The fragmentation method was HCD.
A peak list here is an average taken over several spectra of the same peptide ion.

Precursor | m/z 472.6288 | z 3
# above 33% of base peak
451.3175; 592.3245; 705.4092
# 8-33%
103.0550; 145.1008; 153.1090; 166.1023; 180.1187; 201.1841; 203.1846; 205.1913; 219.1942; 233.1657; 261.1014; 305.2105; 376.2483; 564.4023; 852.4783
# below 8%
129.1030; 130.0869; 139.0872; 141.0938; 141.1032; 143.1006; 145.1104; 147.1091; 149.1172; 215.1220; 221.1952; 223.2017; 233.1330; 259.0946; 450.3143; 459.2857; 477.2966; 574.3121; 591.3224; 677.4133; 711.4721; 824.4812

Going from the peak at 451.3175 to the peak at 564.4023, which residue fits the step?
The observed gap, 113.0848, agrees with the residue mass of leucine or isoleucine (L/I), 113.0841.

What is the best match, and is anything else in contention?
{"[iTRAQ8plex]-ATDLFLK[iTRAQ8plex]": "99%"}

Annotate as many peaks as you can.
m/z 592.3245: b3
m/z 451.3175: y1
m/z 705.4092: b4
m/z 564.4023: y2
m/z 376.2483: b1
m/z 305.2105: tag ion
m/z 852.4783: b5
m/z 677.4133: a4
m/z 711.4721: y3
m/z 477.2966: b2
m/z 574.3121: b3-H2O
m/z 824.4812: a5
m/z 459.2857: b2-H2O

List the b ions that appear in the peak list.
b1, b2, b3, b4 and b5.

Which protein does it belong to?
Phosphoenolpyruvate carboxylase (ppc, P00864), residues 275 to 281.

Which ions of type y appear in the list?
y1, y2 and y3.

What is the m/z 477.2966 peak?
The identity of the m/z 477.2966 peak is b2: the first 2 residues (AT), charge 1+.